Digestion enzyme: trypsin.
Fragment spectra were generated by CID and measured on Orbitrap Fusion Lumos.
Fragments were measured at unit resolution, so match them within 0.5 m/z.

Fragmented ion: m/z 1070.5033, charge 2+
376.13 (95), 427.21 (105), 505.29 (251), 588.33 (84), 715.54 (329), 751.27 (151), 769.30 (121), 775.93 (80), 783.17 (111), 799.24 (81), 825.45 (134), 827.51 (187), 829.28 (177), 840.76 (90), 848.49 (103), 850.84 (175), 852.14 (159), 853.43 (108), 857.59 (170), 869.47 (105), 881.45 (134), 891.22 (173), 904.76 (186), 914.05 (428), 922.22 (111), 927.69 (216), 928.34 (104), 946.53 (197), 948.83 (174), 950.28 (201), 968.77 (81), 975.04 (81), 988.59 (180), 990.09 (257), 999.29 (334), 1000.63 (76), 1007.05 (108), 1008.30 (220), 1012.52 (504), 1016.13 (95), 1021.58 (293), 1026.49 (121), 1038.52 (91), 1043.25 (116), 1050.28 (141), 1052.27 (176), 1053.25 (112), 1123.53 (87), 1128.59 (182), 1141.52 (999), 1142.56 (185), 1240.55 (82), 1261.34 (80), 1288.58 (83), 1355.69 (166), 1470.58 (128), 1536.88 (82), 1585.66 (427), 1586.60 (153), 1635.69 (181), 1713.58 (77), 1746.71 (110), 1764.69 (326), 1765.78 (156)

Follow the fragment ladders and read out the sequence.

For the precursor at m/z 1070.5033 in charge state 2+, the neutral mass is 2138.992 Da.

Series: y; read from: C-terminus; start: water plus a proton (19.018):
y1 376.13: +357.11 = K(+229.16)
y2 505.29: +129.16 = E
y4 751.27: +245.98 = a gap that fits D + M, or F + V, or M(+15.99) + V (order open)
y6 1012.52: +261.25 = a gap that fits C(+57.02) + T, or F + N, or M(+15.99) + N (order open)
y7 1141.52: +129.00 = E
y8 1240.55: +99.03 = V
y9 1355.69: +115.14 = D
y10 1470.58: +114.89 = D
y11 1585.66: +115.08 = D
y12 1713.58: +127.92 = Q
Interval from the last y ion to the full peptide (MH+): 426.42 = an open gap

b-ion ladder, read starting at the N-terminus, from a single proton (1.007):
b 427.21: +426.20 = an open gap
b 999.29: +572.08 = an open gap
b 1128.59: +129.30 = E
b 1288.58: +159.99 = C(+57.02)
b 1635.69: +347.11 = an open gap
b 1764.69: +129.00 = E
The last b ion falls 357.30 short of MH+ minus water, which corresponds to K(+229.16)

Across the two ladders, b 1288.58 to the complement of y 751.27: 101.16 = T

The steps fix (426.20 Da)QDDDVEC(+57.02)T(245.98 Da)EK(+229.16), where a mass stands for residues that they leave open.

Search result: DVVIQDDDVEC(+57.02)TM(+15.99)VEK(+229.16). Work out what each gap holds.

The gap of 426.20 is DVVI, calculated 426.248.
The gap of 245.98 is M(+15.99)V, calculated 246.104.
Total: 2138.991 Da calculated, 2138.992 Da from the precursor.

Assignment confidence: secure, 99%
Fragment ions: 376.13 (y1+); 427.21 (b4+); 505.29 (y2+); 751.27 (y4+); 857.59 (y12++); 914.05 (y13++); 999.29 (b9+); 1012.52 (y6+); 1123.53 (y7-H2O+); 1128.59 (b10+); 1141.52 (y7+); 1142.56 (y7+ isotope); 1240.55 (y8+); 1288.58 (b11+); 1355.69 (y9+); 1470.58 (y10+); 1585.66 (y11+); 1586.60 (y11+ isotope); 1635.69 (b14+); 1713.58 (y12+); 1746.71 (b15-H2O+); 1764.69 (b15+); 1765.78 (b15+ isotope)